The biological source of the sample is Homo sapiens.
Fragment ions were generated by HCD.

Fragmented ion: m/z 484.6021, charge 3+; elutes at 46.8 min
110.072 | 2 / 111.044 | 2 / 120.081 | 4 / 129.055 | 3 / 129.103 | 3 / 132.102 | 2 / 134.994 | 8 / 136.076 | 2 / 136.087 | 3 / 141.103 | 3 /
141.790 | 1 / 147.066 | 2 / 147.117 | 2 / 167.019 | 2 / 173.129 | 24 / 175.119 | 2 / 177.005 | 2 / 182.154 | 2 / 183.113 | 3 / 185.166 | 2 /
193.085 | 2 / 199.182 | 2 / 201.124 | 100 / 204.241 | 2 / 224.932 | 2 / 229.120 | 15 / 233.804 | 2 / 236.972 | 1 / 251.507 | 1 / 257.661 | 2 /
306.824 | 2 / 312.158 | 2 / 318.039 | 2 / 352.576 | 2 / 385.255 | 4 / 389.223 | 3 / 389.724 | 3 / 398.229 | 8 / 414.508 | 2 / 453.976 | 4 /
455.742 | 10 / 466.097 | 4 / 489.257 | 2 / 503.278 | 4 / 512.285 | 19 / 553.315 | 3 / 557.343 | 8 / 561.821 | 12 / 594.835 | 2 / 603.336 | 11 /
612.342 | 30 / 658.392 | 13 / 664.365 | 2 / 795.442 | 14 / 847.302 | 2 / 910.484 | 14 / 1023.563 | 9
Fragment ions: 132.102 -> y1; 557.343 -> y5; 658.392 -> y6; 795.442 -> y7; 398.229 -> y7 2+; 910.484 -> y8; 455.742 -> y8 2+; 1023.563 -> y9; 512.285 -> y9 2+; 561.821 -> y10 2+; 612.342 -> y11 2+; 229.120 -> b2; 389.223 -> y7-H2O 2+; 503.278 -> y9-H2O 2+; 603.336 -> y11-H2O 2+; 312.158 -> b3-H2O; 201.124 -> a2; 110.072 -> immonium H
Candidates, best first: {"DLTVLDHTRPTAL": 0.99}
Modified residues: none | Chemical formula: C63H106N18O21 | Calculated monoisotopic mass: 1450.7780 Da | Error: +4.5 ppm | Intensity explained: 70% | Cleavages seen: 8 of 12 | Protein match: Lysine-specific demethylase 4B (KDM4B, O94953) | Protein's organism: Homo sapiens | Order taken from the database: D1-L2, R9-A12